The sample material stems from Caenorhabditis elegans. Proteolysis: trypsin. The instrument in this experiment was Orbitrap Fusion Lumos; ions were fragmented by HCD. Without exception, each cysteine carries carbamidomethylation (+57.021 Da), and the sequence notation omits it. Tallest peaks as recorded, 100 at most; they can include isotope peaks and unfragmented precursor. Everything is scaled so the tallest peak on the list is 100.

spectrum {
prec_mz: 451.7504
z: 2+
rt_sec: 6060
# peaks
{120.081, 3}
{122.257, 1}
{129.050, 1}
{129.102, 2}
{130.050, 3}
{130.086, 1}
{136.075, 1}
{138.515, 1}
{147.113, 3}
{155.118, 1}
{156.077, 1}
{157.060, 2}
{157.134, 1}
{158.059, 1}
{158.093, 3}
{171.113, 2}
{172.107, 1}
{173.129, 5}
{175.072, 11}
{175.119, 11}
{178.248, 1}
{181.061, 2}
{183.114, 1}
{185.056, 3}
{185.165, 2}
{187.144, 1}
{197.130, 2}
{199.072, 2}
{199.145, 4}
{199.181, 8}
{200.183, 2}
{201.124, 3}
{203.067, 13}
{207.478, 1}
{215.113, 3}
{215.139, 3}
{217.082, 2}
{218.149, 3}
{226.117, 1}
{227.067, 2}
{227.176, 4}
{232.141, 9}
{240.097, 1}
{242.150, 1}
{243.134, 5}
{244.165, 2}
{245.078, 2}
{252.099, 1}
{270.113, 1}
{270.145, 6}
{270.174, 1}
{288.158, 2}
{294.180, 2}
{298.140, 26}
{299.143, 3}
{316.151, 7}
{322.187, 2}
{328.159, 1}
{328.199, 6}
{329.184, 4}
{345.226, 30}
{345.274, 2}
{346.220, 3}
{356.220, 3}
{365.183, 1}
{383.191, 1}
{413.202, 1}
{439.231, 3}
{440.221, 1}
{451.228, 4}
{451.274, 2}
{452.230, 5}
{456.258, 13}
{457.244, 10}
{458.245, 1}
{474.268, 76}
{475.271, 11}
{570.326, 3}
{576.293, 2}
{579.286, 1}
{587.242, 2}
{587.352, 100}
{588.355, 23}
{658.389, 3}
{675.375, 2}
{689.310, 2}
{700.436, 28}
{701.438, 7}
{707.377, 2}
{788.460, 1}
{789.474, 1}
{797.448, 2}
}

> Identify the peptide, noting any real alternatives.
DSLLELGR
Reliability: very high

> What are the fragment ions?
158.093 (y1-NH3), 171.113 (internal LG), 173.129 (internal SL-CO), 175.072 (a2), 175.119 (y1), 183.114 (internal SL-H2O), 185.056 (b2-H2O), 199.181 (internal LL-CO), 200.183 (internal LL-CO isotope), 201.124 (internal SL), 203.067 (b2), 215.113 (y2-NH3), 215.139 (internal LE-CO), 227.176 (internal LL), 232.141 (y2), 243.134 (internal LE), 288.158 (a3), 294.180 (y5++), 298.140 (b3-H2O), 299.143 (b3-H2O isotope), 316.151 (b3), 328.199 (y3-NH3), 345.226 (y3), 356.220 (internal LLE), 456.258 (y4-H2O), 457.244 (y4-NH3), 458.245 (y4-NH3 isotope), 474.268 (y4), 475.271 (y4 isotope), 570.326 (y5-NH3), 587.352 (y5), 588.355 (y5 isotope), 700.436 (y6), 701.438 (y6 isotope)

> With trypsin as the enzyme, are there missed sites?
None.